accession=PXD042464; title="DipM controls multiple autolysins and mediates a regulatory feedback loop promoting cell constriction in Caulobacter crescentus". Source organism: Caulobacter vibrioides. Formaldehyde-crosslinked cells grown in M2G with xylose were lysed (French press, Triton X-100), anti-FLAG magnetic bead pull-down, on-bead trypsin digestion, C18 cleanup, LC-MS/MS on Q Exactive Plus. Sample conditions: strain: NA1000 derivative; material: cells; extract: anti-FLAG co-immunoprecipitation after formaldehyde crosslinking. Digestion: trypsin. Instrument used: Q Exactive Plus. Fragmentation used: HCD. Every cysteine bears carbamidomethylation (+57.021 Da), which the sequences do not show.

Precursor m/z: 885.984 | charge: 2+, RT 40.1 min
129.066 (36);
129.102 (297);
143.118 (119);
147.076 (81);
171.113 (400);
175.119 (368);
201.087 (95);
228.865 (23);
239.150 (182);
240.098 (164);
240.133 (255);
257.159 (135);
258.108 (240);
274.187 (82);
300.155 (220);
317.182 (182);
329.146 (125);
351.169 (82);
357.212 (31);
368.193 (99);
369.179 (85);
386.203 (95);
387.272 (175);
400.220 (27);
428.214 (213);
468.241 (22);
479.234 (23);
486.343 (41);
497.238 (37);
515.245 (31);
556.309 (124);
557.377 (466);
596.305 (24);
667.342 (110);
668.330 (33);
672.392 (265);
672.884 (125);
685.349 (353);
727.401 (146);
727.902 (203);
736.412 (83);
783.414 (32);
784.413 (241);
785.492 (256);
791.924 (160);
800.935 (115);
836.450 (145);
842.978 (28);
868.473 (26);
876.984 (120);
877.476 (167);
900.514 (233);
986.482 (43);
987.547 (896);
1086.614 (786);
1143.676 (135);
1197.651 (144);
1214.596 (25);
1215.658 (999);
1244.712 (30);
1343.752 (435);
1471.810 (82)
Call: VAEQKEVSDLDAVLVR
Posterior probability: 99%
Also possible: none
Chemical formula: C76H131N21O27 | Share of listed intensity explained: 82% | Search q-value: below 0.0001 | Precursor neutral mass: 1769.953 Da
Ions assigned: 143.118 is a2 | 171.113 is b2 | 175.119 is y1 | 201.087 is int. AE | 240.098 is int. EQ-H2O | 257.159 is y2-NH3 | 258.108 is int. EQ | 274.187 is y2 | 300.155 is b3 | 329.146 is int. AEQ | 357.212 is int. KEV | 368.193 is int. EQK-H2O | 386.203 is int. EQK | 387.272 is y3 | 400.220 is a4 | 428.214 is b4 | 486.343 is y4 | 515.245 is int. EQKE | 556.309 is b5 | 557.377 is y5 | 667.342 is b6-H2O | 668.330 is b6-NH3 | 685.349 is b6 | 727.401 is y13-H2O++ | 727.902 is y13-NH3++ | 736.412 is y13++ | 784.413 is b7 | 785.492 is y7 | 791.924 is y14-H2O++ | 800.935 is y14++ | 836.450 is y15++ | 876.984 is p-H2O++ | 877.476 is p-NH3++ | 900.514 is y8 | 986.482 is b9 | 987.547 is y9 | 1086.614 is y10 | 1197.651 is y11-H2O | 1214.596 is b11 | 1215.658 is y11 | 1343.752 is y12 | 1471.810 is y13